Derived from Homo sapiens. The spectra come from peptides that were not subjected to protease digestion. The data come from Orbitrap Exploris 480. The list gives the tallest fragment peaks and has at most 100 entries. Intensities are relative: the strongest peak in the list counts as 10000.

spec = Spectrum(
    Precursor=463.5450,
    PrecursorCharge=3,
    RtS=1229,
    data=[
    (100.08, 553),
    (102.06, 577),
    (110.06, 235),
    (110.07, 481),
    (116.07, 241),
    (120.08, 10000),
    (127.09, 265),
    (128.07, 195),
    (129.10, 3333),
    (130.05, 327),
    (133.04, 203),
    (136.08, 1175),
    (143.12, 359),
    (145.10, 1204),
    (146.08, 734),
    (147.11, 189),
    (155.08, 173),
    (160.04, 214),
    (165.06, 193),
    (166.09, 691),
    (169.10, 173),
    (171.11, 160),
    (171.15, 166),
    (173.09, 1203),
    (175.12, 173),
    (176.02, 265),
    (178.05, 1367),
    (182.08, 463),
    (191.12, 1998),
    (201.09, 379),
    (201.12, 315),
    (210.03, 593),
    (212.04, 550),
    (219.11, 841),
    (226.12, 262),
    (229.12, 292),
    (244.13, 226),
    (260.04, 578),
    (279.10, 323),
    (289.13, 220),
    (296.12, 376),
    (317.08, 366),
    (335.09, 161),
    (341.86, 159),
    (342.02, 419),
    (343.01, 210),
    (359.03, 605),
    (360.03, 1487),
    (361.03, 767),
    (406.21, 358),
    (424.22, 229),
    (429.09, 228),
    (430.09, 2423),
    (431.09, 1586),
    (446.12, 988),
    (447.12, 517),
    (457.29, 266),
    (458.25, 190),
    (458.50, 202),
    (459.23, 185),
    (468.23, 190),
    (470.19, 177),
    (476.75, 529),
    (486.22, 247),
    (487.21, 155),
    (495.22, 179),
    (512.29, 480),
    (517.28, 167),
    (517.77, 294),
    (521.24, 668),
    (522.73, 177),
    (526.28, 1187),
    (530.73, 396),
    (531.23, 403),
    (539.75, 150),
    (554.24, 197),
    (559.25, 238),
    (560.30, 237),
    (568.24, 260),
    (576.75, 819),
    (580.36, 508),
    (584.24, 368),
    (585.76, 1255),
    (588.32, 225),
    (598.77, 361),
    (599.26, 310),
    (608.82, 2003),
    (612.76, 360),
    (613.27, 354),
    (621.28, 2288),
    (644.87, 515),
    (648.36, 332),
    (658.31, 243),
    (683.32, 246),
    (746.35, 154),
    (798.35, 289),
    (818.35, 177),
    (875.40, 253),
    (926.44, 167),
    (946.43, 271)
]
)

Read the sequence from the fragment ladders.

Precursor neutral mass is 1387.613 Da (m/z 463.5450, charge state 3+).

The y-ion series, read from the C-terminus, with a start of 19.018 (water plus a proton):
y1 182.08: +163.06 = Y
y2 296.12: +114.04 = N
y3 424.22: +128.10 = K
y4 584.24: +160.02 = C(+57.02)
y5 683.32: +99.08 = V
y6 798.35: +115.03 = D
y7 926.44: +128.09 = K
Last y ion to whole peptide (MH+): 462.18 = an open gap

What the steps support is (462.18 Da)KDVC(cam)KNY; they leave the rest open.

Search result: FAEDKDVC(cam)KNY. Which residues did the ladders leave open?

The gap of 462.18 is FAED, calculated 462.175.
The whole peptide comes to 1387.608 Da, against 1387.613 measured.

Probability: 99%
Interpreted peaks: imm(E) at 102.06, imm(F) at 120.08, imm(C(cam)) at 133.04, imm(Y) at 136.08, y1 at 182.08, a2 at 191.12, b2 at 219.11, y2-NH3 at 279.10, y2 at 296.12, y3 at 424.22, y8 2+ at 521.24, y9-H2O 2+ at 576.75, y4 at 584.24, y9 2+ at 585.76, y10-NH3 2+ at 612.76, y10 2+ at 621.28, y5 at 683.32, y6 at 798.35, y7 at 926.44